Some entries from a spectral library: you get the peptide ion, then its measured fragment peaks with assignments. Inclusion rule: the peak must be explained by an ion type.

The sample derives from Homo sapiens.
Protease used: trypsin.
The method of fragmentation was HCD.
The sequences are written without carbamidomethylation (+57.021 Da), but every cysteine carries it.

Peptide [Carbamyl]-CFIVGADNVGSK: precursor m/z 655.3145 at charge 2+
120.081	34	imm(F)
129.102	18	y1-18
130.086	10	y1-17
133.043	15	imm(C(cam))
147.112	22	y1
176.049	20	a1
185.165	7	int IV-28
204.043	73	b1
213.159	5	int IV
228.134	9	int VGA
233.164	14	int FI-28
234.144	5	y2
261.158	8	int FI
291.166	14	y3
351.111	100	b2
436.202	11	a3
464.195	39	b3
504.278	9	y5
563.263	6	b4
619.305	8	y6
690.340	11	y7
747.361	76	y8
846.430	55	y9
959.513	15	y10
1106.581	16	y11
How sure: 99%